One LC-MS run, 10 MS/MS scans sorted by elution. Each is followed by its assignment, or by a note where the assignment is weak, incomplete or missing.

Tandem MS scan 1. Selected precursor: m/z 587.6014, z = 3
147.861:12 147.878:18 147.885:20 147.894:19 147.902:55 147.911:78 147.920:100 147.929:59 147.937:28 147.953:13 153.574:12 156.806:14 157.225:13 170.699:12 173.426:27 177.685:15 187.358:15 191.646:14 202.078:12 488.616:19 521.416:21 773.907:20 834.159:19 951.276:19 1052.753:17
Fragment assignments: none made
Possible peptides: none found

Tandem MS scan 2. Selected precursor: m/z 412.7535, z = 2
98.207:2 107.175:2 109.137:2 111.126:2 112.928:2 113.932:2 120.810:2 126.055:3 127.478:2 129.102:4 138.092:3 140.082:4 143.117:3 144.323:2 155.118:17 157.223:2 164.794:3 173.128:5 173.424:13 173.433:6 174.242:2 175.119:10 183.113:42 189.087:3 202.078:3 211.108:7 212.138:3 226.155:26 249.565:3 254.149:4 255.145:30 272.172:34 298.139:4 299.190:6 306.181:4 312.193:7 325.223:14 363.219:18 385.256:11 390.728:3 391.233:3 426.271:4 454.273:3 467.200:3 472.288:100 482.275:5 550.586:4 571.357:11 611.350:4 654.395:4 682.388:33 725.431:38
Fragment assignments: none made
Possible peptides: no confident match

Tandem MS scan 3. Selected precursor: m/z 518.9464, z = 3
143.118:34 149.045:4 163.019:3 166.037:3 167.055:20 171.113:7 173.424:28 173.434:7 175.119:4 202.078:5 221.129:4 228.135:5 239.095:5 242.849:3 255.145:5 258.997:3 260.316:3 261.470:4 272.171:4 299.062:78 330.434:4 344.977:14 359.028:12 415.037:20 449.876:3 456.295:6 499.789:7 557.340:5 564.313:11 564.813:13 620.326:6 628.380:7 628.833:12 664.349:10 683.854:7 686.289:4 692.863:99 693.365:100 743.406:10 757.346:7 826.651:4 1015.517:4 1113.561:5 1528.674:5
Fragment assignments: {"y1": 175.119, "y2": 272.171, "y4": 456.295, "y5": 557.340, "y6": 628.380, "y7": 743.406, "y9++": 499.789, "y10++": 564.313, "y11++": 628.833, "y12++": 664.349, "y13++": 692.863, "b2": 171.113, "b3": 228.135, "y2-NH3": 255.145, "y11-NH3++": 620.326, "y13-H2O++": 683.854, "a2": 143.118, "y10++ isotope": 564.813, "y13++ isotope": 693.365}
Possible peptides: {"GLGAEERVDATALPR": "99%"}

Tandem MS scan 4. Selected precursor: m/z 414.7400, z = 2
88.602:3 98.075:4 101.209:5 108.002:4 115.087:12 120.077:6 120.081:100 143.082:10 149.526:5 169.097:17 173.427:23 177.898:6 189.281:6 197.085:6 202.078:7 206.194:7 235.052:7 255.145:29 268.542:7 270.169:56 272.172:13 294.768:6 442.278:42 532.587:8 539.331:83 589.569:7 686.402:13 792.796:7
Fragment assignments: {"y2": 272.172, "y4": 442.278, "y5": 539.331, "y5++": 270.169, "y6": 686.402, "b2": 143.082, "y2-NH3": 255.145, "a2": 115.087, "int. PA": 169.097, "imm F": 120.081}
Possible peptides: {"AAFPAVPR": "75%"}

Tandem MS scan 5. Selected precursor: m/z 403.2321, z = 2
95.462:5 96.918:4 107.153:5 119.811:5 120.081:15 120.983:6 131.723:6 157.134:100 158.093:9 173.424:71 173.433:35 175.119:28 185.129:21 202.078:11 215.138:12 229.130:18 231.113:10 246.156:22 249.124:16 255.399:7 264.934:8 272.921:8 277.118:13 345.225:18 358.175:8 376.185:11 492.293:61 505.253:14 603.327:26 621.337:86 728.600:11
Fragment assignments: {"y1": 175.119, "y2": 246.156, "y3": 345.225, "y4": 492.293, "y5": 621.337, "b2": 185.129, "y1-NH3": 158.093, "y2-NH3": 229.130, "y5-H2O": 603.327, "a2": 157.134, "int. EF-CO": 249.124, "int. EF": 277.118, "int. EFV-H2O": 358.175, "int. EFV": 376.185, "imm F": 120.081}
Possible peptides: {"ALEFVAR": "90%"}

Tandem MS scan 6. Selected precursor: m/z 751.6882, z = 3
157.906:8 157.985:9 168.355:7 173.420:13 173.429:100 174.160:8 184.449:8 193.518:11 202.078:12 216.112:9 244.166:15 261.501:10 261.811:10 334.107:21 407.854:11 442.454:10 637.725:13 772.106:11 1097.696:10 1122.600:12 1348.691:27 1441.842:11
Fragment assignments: {"y2": 244.166, "y9": 1122.600, "y11": 1348.691, "b3": 334.107}
Possible peptides: {"DAM(+15.99)LDNQTPEFFQDVNKPK": "60%"}

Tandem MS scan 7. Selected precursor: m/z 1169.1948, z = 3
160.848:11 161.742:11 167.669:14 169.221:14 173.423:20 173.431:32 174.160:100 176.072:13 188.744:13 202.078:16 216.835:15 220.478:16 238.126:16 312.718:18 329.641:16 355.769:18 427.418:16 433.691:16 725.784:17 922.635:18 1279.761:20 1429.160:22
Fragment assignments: none made
Possible peptides: none found

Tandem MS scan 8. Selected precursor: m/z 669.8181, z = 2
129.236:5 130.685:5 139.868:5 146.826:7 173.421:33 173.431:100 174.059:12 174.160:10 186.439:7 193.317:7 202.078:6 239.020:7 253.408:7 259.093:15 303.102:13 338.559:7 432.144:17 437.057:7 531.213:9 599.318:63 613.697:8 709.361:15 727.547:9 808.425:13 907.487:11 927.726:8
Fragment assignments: {"y7": 709.361, "y8": 808.425, "y9": 907.487, "b1": 174.059, "b2": 303.102, "b3": 432.144, "b4": 531.213}
Possible peptides: {"(+42.01)-MEEVVITGM(+15.99)SGK": "90%"}

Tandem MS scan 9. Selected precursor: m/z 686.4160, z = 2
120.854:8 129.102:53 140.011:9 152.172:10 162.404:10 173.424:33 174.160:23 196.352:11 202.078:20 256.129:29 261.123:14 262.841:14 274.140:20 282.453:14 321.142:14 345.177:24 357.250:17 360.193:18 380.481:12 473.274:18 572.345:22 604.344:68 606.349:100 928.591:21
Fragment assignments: {"y3": 357.250, "y8": 928.591, "b3": 274.140, "b4": 345.177, "y1-H2O": 129.102, "b3-H2O": 256.129}
Possible peptides: {"SSVAVPYVIVPLK": "90%"}

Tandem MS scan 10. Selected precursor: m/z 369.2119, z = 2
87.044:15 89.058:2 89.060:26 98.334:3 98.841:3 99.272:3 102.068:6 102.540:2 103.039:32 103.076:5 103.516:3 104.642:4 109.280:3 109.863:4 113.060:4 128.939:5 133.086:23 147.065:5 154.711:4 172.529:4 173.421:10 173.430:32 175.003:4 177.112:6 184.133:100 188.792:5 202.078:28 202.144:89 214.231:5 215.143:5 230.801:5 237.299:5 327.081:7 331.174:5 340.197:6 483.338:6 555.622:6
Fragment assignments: none made
Possible peptides: no reliable match

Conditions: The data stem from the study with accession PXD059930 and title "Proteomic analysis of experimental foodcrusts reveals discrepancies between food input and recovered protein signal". The peptides come from proteins digested with trypsin. Instrument = Orbitrap Fusion; fragmentation = HCD.